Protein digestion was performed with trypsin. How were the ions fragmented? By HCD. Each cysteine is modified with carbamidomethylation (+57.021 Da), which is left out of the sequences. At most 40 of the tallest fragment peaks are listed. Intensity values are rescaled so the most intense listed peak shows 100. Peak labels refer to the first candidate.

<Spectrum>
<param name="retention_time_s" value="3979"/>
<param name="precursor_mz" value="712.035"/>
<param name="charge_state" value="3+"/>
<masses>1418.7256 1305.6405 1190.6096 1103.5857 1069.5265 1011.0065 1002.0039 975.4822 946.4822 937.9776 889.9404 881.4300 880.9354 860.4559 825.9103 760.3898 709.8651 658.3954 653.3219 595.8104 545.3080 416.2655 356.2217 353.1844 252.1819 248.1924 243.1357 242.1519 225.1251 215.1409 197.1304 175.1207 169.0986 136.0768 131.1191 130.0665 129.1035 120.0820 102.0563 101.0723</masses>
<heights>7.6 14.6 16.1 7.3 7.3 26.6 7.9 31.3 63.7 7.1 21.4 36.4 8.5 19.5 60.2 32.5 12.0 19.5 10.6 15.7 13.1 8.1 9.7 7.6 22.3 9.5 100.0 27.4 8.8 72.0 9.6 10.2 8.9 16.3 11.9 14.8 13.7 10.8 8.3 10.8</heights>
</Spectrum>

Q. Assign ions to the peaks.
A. {"101.0723": "immonium Q", "102.0563": "immonium E", "175.1207": "y1", "215.1409": "a2", "225.1251": "b2-H2O", "242.1519": "internal LQ", "243.1357": "b2", "356.2217": "b3", "416.2655": "y3", "545.3080": "y4", "595.8104": "y10^2+", "653.3219": "y11^2+", "658.3954": "y5", "709.8651": "y12^2+", "760.3898": "y13^2+", "825.9103": "y14^2+", "860.4559": "y7", "880.9354": "y15-H2O^2+", "881.4300": "y15-NH3^2+", "889.9404": "y15^2+", "937.9776": "y16-NH3^2+", "946.4822": "y16^2+", "975.4822": "y8", "1002.0039": "y17-H2O^2+", "1011.0065": "y17^2+", "1103.5857": "y9", "1190.6096": "y10", "1305.6405": "y11", "1418.7256": "y12"}

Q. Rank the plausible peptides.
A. {"IELQMTLDSKDSDIEQLR": "near certain, 99%"}

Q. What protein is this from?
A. Rho-associated protein kinase 2 (ROCK2, O75116), residues 1103 to 1120.